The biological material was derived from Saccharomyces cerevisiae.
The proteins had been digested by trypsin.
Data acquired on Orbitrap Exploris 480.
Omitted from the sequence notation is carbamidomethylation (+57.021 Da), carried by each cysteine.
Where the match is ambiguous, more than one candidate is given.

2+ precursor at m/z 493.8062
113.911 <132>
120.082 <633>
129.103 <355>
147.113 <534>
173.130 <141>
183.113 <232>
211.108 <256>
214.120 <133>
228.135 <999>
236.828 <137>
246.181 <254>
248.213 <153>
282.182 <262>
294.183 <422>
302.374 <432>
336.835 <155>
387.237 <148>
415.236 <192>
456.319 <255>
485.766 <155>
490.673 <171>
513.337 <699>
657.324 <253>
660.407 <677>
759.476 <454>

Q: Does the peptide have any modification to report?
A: No modification to report.

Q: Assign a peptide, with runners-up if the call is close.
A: {"LNVFGPIVK": "very high, 99%"}

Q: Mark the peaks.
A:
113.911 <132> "n/a"
120.082 <633> "imm. F"
129.103 <355> "y1-H2O+"
147.113 <534> "y1+"
173.130 <141> "n/a"
183.113 <232> "n/a"
211.108 <256> "b2-NH3+"
214.120 <133> "internal-NV"
228.135 <999> "b2+"
236.828 <137> "n/a"
246.181 <254> "y2+"
248.213 <153> "n/a"
282.182 <262> "n/a"
294.183 <422> "n/a"
302.374 <432> "n/a"
336.835 <155> "n/a"
387.237 <148> "n/a"
415.236 <192> "internal-FGPI"
456.319 <255> "y4+"
485.766 <155> "n/a"
490.673 <171> "n/a"
513.337 <699> "y5+"
657.324 <253> "n/a"
660.407 <677> "y6+"
759.476 <454> "y7+"

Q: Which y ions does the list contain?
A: y1, y2, y4, y5, y6 and y7.

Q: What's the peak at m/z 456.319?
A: Assignment for m/z 456.319: y4+, i.e. the last 4 residues (PIVK), charge 1+.

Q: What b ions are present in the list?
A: b2.

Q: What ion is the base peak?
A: mz=228.135; ion=b2+; description=the first 2 residues (LN), charge 1+